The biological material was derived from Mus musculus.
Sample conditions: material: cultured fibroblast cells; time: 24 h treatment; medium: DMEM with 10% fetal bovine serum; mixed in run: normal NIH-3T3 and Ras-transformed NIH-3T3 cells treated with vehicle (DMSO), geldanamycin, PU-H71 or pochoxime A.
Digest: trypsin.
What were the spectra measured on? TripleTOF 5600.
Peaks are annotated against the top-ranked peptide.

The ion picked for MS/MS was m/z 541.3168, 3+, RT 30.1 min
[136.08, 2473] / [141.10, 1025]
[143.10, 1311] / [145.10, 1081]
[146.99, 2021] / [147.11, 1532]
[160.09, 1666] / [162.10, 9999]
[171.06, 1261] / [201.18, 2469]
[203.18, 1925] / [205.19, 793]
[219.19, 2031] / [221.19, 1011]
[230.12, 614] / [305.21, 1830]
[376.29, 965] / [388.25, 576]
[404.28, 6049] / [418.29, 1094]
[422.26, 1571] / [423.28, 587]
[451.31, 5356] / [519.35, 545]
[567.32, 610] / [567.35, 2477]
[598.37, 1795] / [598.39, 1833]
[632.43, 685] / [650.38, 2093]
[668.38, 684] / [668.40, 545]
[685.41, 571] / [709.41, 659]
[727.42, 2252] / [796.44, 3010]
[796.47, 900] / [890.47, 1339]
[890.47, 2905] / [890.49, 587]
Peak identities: y1+ 451.31 | y2+ 598.39 | y3+ 727.42 | b1+ 404.28 | b2+ 567.35 | b3+ 668.38 | b4+ 796.44 | y3-H2O+ 709.41 | b3-H2O+ 650.38 | a1+ 376.29 | imm(Y) 136.08
Putative peptide: [iTRAQ8plex]-VYTQVEFK[iTRAQ8plex] [99%]
Formula: C62[13C]14H120N16[15N]2O20; Theoretical neutral mass: 1620.9337 Da; Error: -3.1 ppm; Intensity explained: 38%; Cleavages seen: 7 of 7; From protein: Large ribosomal subunit protein mL40 (Mrpl40, Q9Z2Q5); Protein's organism: Mus musculus; Order taken from the database: none